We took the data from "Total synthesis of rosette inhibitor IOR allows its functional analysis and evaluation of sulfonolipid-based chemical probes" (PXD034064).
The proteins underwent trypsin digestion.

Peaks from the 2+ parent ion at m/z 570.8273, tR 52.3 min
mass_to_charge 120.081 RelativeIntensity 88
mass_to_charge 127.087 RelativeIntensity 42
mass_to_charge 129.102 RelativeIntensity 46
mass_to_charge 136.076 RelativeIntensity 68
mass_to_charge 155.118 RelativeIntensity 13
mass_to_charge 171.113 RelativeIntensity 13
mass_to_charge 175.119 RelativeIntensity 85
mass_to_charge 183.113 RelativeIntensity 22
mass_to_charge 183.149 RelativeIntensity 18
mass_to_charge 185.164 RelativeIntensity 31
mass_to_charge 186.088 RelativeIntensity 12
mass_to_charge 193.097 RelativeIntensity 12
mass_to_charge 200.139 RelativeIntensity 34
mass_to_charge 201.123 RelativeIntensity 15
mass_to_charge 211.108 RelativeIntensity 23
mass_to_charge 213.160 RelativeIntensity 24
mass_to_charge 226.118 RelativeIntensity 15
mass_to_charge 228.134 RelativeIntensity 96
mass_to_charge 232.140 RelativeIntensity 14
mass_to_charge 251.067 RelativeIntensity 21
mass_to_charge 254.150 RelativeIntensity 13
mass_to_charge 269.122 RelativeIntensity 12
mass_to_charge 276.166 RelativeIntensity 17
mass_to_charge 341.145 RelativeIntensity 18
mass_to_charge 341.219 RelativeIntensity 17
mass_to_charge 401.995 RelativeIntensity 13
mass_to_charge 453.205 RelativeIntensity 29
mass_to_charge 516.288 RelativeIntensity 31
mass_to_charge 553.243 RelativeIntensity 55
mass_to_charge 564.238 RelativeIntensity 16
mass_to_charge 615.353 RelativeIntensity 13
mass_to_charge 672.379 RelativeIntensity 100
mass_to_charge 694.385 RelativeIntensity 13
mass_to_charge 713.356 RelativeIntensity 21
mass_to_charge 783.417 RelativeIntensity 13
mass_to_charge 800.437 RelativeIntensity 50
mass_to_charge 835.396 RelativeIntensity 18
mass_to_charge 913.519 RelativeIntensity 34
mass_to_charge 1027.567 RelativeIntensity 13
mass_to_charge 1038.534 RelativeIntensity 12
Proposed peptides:
- INLQGVANVGR (99%)
Mods: none | Elemental formula: C48H85N17O15 | Calculated mass: 1139.6411 Da | Precursor error: -0.9 ppm | Matched intensity: 46% | Backbone bonds with an ion: 8 of 10 | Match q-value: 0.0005 | Source protein: OmpA-like domain-containing protein (GCM10007049_15280, A0A918UMY3) | Residues: 95-105
Labelled peaks: {"171.113": "VA internal", "175.119": "y1", "186.088": "QG internal", "200.139": "a2", "211.108": "b2-NH3", "228.134": "b2", "232.140": "y2", "341.219": "b3", "516.288": "y5", "615.353": "y6", "672.379": "y7", "783.417": "y8-NH3", "800.437": "y8", "913.519": "y9", "1027.567": "y10"}